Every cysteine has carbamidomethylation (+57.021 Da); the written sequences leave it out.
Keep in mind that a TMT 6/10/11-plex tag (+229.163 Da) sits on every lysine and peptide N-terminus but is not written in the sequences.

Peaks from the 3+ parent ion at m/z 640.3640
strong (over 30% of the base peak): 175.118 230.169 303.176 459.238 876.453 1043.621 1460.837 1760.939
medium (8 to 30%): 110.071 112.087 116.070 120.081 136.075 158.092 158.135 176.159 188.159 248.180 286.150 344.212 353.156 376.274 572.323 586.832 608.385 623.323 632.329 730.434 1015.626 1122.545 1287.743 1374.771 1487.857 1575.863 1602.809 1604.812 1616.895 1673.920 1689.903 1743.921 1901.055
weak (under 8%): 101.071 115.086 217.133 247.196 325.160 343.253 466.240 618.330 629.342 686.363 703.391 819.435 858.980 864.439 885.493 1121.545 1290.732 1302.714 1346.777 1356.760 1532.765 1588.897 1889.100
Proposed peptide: NDLGGKPFSLEGAR
ID confidence: 0.99
Mods: only the fixed ones | Chemical formula: C79[13C]8H141N21[15N]2O25 | Calculated monoisotopic mass: 1918.0678 Da | Share of listed intensity explained: 60% | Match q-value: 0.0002 | Protein's organism: Nematostella vectensis
Annotation:
m/z 230.17: whole tag
m/z 175.12: y1
m/z 1043.62: b6
m/z 459.24: b2
m/z 1460.84: y12
m/z 303.18: y3
m/z 876.45: y8
m/z 1374.77: b9
m/z 158.09: y1-NH3
m/z 1015.63: a6
m/z 1616.90: b11
m/z 1673.92: b12
m/z 1487.86: b10
m/z 112.09: immonium R-NH3
m/z 286.15: y3-NH3
m/z 1575.86: y13
m/z 344.21: b1
m/z 1287.74: b8
m/z 572.32: b3
m/z 120.08: immonium F
m/z 632.33: y6
m/z 629.34: b4
m/z 1290.73: y10
m/z 1356.76: b9-H2O
m/z 1588.90: a11
m/z 1346.78: a9
m/z 686.36: b5

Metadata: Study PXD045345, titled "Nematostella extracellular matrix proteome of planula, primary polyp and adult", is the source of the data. Sample origin: Nematostella vectensis. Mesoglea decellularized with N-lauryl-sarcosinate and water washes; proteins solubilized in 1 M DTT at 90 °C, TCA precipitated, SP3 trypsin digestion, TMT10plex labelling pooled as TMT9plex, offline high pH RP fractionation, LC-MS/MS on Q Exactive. The peptides result from digestion with trypsin. What were the spectra measured on? Q Exactive.